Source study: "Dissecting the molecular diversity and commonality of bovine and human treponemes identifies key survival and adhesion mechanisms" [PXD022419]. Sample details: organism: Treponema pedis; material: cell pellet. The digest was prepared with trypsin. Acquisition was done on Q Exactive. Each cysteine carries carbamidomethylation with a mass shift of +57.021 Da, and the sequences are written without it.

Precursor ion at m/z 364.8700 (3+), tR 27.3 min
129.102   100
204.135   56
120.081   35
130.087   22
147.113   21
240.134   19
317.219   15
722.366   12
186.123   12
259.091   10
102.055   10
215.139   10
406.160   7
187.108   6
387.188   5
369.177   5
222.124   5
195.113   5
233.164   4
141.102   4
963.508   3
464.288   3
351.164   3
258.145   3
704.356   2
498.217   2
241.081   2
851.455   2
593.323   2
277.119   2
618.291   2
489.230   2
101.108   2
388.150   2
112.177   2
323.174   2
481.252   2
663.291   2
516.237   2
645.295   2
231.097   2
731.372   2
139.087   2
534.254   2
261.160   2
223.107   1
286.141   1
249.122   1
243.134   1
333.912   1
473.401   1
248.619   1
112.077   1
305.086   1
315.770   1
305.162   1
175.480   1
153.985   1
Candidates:
1. LEKEEFIGK (99%)
Mods: none; Elemental formula: C50H81N11O16; Calculated mass: 1091.5863 Da; Precursor mass error: +1.7 ppm; Share of listed intensity explained: 87%; Bonds covered: 6 of 8; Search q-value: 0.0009; Order taken from the database: L1-E2
Assignments:
129.102   100 <y1-H2O>
204.135   56 <y2>
120.081   35 <F immonium>
130.087   22 <y1-NH3>
147.113   21 <y1>
240.134   19 <int EK-H2O>
317.219   15 <y3>
722.366   12 <y6>
186.123   12 <y2-H2O>
259.091   10 <int EE>
102.055   10 <E immonium>
215.139   10 <a2>
406.160   7 <int EEF>
187.108   6 <y2-NH3>
387.188   5 <int EKE>
369.177   5 <int EKE-H2O>
222.124   5 <?>
195.113   5 <?>
233.164   4 <int FI-CO>
141.102   4 <?>
963.508   3 <?>
464.288   3 <y4>
351.164   3 <?>
258.145   3 <int EK>
704.356   2 <y6-H2O>
498.217   2 <?>
241.081   2 <int EE-H2O>
851.455   2 <?>
593.323   2 <?>
277.119   2 <int EF>
618.291   2 <?>
489.230   2 <?>
101.108   2 <K immonium>
388.150   2 <int EEF-H2O>
112.177   2 <?>
323.174   2 <?>
481.252   2 <y8-H2O^2>
663.291   2 <?>
516.237   2 <?>
645.295   2 <?>
231.097   2 <int EE-CO>
731.372   2 <?>
139.087   2 <?>
534.254   2 <int KEEF>
261.160   2 <int FI>
223.107   1 <?>
286.141   1 <?>
249.122   1 <int EF-CO>
243.134   1 <b2>
333.912   1 <?>
473.401   1 <?>
248.619   1 <?>
112.077   1 <?>
305.086   1 <?>
315.770   1 <?>
305.162   1 <?>
175.480   1 <?>
153.985   1 <?>